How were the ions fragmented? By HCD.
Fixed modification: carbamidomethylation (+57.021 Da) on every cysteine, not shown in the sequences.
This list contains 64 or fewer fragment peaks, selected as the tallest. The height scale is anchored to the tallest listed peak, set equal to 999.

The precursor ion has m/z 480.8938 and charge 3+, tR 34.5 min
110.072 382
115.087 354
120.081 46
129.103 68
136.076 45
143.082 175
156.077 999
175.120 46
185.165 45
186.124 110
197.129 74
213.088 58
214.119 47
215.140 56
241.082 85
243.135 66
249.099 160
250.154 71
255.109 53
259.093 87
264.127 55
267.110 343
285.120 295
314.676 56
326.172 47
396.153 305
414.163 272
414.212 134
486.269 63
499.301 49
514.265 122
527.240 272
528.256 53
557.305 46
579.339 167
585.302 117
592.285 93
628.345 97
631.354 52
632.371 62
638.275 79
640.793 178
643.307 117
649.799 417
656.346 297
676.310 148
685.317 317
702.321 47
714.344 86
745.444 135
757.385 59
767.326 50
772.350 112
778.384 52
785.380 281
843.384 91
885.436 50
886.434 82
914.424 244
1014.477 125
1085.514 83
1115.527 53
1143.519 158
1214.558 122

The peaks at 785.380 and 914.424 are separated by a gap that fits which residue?
Gap 129.044: glutamate (E), residue mass 129.043.

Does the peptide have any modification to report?
None.

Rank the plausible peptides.
#1 AADRLEEEIEEH	firm

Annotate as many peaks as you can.
y1 at 156.077; y2 at 285.120; y3 at 414.163; y4(2+) at 264.127; y9(2+) at 592.285; y10(2+) at 649.799; y11(2+) at 685.317; b2 at 143.082; b4 at 414.212; b7 at 785.380; b8 at 914.424; b11(2+) at 643.307; y2-18 at 267.110; y3-18 at 396.153; y5-18 at 638.275; y6-18 at 767.326; y10-18(2+) at 640.793; y11-18(2+) at 676.310; a2 at 115.087; a7 at 757.385; a8 at 886.434; internal LE-28 at 215.140; internal EE-18 at 241.082; internal LE at 243.135; internal EE at 259.093; internal DRLE at 514.265; imm H at 110.072

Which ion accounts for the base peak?
m/z 156.077 represents y1, namely the last residue (H), charge 1+.

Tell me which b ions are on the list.
b2, b4, b7, b8 and b11.

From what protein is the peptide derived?
Transmembrane and coiled-coil domain-containing protein 3 (TMCO3, Q6UWJ1), residues 190 to 201.

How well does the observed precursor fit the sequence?
Error in ppm: +4.7 (calculated m/z 480.8916).